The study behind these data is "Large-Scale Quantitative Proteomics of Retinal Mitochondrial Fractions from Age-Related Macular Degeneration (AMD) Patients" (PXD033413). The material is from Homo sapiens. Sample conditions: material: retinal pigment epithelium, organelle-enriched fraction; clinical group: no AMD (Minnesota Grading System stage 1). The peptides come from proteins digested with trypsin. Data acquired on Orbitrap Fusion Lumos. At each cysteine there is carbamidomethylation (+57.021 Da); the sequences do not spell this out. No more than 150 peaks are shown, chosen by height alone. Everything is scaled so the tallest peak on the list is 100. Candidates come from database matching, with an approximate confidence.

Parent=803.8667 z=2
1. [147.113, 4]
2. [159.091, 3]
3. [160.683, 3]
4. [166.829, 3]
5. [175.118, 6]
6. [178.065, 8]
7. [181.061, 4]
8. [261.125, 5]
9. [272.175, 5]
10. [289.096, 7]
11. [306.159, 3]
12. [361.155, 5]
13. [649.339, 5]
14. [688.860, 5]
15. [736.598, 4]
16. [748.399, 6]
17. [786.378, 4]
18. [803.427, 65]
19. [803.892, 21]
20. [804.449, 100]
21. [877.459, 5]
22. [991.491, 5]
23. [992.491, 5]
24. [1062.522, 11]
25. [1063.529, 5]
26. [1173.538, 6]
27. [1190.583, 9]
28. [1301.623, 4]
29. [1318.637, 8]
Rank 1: CQQQANEVTEIMR (prob. 99%)
Modified residues: only the fixed ones
Precursor error: -3.2 ppm
Matched intensity: 25%
Identified fragments:
175.118,y1
306.159,y2
649.339,y5
748.399,y6
991.491,y8
1062.522,y9
1190.583,y10
1318.637,y11
289.096,b2
1173.538,y10-NH3
1301.623,y11-NH3
992.491,y8 M+1
1063.529,y9 M+1